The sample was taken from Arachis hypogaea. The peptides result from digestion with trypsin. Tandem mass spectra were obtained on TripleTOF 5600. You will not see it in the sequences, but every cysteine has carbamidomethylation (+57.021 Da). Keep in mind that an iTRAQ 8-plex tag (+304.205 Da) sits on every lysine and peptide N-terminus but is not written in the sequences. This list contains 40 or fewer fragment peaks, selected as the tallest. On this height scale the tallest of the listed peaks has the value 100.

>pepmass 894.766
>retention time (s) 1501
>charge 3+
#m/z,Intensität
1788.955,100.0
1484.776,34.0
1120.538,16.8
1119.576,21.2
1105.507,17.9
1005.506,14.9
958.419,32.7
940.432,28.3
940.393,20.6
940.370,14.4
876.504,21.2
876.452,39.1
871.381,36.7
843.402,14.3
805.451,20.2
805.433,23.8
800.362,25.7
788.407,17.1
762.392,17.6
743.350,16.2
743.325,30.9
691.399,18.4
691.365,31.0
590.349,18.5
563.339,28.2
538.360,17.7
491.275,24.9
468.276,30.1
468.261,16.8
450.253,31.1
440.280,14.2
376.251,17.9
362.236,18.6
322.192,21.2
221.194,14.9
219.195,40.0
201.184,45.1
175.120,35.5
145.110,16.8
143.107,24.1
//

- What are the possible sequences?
  - YCDGASFAGDSQNEANQLQFR (prob. 99%)

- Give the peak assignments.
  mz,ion
876.45,y7
871.38,b5
175.12,y1
958.42,b6
450.25,y3
743.33,b3
468.28,b1
940.43,b6-H2O
563.34,y4
800.36,b4
805.43,y6
1119.58,y9
322.19,y2
691.40,y5
1105.51,b7
788.41,y6-NH3
1005.51,y8
843.40,a5
440.28,a1